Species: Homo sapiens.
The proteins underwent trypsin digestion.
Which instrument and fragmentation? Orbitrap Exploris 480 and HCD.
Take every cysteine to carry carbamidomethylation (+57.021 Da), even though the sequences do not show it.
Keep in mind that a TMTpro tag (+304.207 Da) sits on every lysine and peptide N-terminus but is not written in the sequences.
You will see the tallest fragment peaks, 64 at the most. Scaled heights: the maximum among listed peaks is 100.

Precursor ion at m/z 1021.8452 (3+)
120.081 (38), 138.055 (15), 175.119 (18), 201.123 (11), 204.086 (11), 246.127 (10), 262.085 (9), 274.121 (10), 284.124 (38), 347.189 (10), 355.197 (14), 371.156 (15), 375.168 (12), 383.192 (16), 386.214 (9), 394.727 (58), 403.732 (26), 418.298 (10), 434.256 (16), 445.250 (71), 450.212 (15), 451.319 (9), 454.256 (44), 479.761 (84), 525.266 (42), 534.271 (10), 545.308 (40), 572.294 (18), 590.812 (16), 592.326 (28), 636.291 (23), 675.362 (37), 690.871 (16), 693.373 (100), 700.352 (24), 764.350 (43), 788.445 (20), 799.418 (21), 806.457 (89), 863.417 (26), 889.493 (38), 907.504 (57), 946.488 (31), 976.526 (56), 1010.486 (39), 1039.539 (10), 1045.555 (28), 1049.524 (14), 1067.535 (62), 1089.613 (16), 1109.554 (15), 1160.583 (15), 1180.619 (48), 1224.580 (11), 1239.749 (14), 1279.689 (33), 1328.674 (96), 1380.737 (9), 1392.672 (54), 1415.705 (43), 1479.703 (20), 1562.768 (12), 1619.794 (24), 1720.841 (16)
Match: ESATITCLVTGFSPADVFVQWM(ox)QR
Confidence: firm
Modified residues: oxidation on M22
Molecular formula: C130[13C]7H212N32[15N]2O41S2
Monoisotopic mass: 3062.5166 Da
Error: -0.9 ppm
Share of listed intensity explained: 70%
Explained peaks: 693.373 = b(4) | 1328.674 = y(11)-CH4SO | 806.457 = b(5) | 1067.535 = b(7) | 907.504 = b(6) | 1392.672 = y(11) | 1180.619 = b(8) | 1415.705 = y(12)-CH4SO | 764.350 = y(5) | 1010.486 = y(7) | 284.124 = PAD internal | 120.081 = imm. F | 889.493 = b(6)-H2O | 675.362 = b(4)-H2O | 1279.689 = b(9) | 946.488 = y(7)-CH4SO | 1045.555 = y(8)-CH4SO | 592.326 = b(3) | 863.417 = y(6) | 700.352 = y(5)-CH4SO | 1619.794 = y(14)-CH4SO | 636.291 = y(4) | 799.418 = y(6)-CH4SO | 1479.703 = y(12) | 788.445 = b(5)-H2O | 175.119 = y(1) | 572.294 = y(4)-CH4SO | 383.192 = PADV internal | 434.256 = b(1) | 1720.841 = y(15)-CH4SO | 1160.583 = y(9)-CH4SO | 371.156 = SPAD internal | 450.212 = y(3) | 1109.554 = y(8) | 1049.524 = b(7)-H2O | 1562.768 = y(13)-CH4SO | 375.168 = ITC internal | 1224.580 = y(9) | 201.123 = VT internal | 274.121 = CL internal | 1039.539 = a(7) | 246.127 = CL-CO internal | 386.214 = y(3)-CH4SO | 1380.737 = b(10) | 262.085 = TC internal